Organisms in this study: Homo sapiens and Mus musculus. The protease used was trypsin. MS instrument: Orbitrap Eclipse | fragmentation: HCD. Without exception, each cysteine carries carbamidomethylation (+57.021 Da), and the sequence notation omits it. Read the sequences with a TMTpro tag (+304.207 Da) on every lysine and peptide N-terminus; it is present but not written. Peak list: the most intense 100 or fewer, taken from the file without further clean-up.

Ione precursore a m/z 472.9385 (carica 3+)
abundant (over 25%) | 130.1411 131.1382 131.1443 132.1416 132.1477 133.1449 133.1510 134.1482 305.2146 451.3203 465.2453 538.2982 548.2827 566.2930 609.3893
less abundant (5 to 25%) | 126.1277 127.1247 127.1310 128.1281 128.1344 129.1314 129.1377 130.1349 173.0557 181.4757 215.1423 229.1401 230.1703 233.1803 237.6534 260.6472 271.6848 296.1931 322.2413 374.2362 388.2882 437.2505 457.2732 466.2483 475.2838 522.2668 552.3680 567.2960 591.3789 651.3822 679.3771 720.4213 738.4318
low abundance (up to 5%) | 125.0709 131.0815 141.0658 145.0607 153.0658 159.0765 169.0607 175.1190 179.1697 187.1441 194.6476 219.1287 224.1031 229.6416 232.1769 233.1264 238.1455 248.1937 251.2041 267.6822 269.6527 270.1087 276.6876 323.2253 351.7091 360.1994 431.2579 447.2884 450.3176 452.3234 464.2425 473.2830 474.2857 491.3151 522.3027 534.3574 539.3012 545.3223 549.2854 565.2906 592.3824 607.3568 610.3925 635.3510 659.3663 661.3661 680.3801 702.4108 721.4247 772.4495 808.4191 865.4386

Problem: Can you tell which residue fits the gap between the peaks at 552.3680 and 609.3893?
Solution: Peak-to-peak difference 57.0213; matches glycine (G), residue mass 57.0215.

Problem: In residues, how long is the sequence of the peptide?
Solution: 7 residues in total.

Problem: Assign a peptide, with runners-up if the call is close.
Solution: {"CTLEGTK": 0.99}

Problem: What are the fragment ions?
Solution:
b2 566.29
b1 465.25
reporter ion 133.14
y1 451.32
reporter ion 134.15
reporter ion 131.14
reporter ion 132.14
reporter ion 132.15
reporter ion 131.14
intact tag 305.21
reporter ion 133.15
reporter ion 130.14
b2-H2O 548.28
a2 538.30
y3 609.39
b3 679.38
a1 437.25
reporter ion 128.13
reporter ion 130.13
y3-H2O 591.38
reporter ion 129.14
reporter ion 127.12
a3 651.38
reporter ion 126.13
y4-H2O 720.42
y3-H2O 2+ 296.19
y2 552.37
reporter ion 127.13
y4 738.43
reporter ion 128.13
reporter ion 129.13
b2 isotope 567.30
b1 isotope 466.25
y1 isotope 452.32
b4 808.42
int. GT-CO 131.08
b3-H2O 661.37
y3 isotope 610.39
int. GT 159.08
b3 isotope 680.38
y2 2+ 276.69
b2-H2O isotope 549.29
a2 isotope 539.30
int. GT-H2O 141.07
y2-H2O 534.36
b5 865.44
y2-H2O 2+ 267.68
y4-H2O isotope 721.42
y3-H2O isotope 592.38